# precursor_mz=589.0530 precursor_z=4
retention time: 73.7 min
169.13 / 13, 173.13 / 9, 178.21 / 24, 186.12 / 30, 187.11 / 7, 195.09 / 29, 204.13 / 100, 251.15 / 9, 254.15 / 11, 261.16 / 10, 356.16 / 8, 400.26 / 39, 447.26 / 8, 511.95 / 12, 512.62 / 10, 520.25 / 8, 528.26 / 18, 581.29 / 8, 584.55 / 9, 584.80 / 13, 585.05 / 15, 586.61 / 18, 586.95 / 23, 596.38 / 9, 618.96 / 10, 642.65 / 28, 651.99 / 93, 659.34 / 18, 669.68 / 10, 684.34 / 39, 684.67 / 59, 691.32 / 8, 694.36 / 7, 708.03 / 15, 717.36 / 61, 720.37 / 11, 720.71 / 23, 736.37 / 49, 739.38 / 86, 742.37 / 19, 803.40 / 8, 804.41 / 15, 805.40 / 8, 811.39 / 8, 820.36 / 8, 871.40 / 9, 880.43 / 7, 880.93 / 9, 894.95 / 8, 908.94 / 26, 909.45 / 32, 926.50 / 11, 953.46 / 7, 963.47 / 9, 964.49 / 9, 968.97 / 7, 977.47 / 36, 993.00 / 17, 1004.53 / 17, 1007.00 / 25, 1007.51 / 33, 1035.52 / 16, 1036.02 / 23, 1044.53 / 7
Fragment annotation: y2 +GK 204.13, y4 +PV 400.26, y6 +PV 596.38, y13+++ 511.95, y18+++ 720.37, y19+++ +G 739.38, b2 +HG 195.09, b5 +GLY 528.26, b6 +Y 691.32, b7 +E 820.36, b14+++ 586.61, b15+++ +P 618.96, b16++ +V 977.47, b16+++ 651.99, b17+++ +P 684.34, b18+++ +V 717.36, b19+++ +G 736.37, y2-H2O 186.12, y2-NH3 187.11, b16-NH3++ 968.97, precursor-H2O++++ 584.55, precursor-NH3++++ 584.80, internal PVG 254.15, precursor-NH3++++ iso1 585.05, b14+++ iso1 586.95, b17+++ iso1 684.67, y18+++ iso1 720.71
Candidate peptides:
- HGGLYYESMRRPYFPVPVGK (very high)
Elemental formula: C110H161N29O27S | Cleavages seen: 11 of 19 | Measured neutral mass: 2352.183 Da | Order taken from the database: G3-Y5, S8-F14

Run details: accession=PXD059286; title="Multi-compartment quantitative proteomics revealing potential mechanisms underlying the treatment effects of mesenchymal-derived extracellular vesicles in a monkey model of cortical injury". Derived from Macaca mulatta. Digestion was done with trypsin. The spectra come from Orbitrap Fusion Lumos, and fragmentation was by HCD.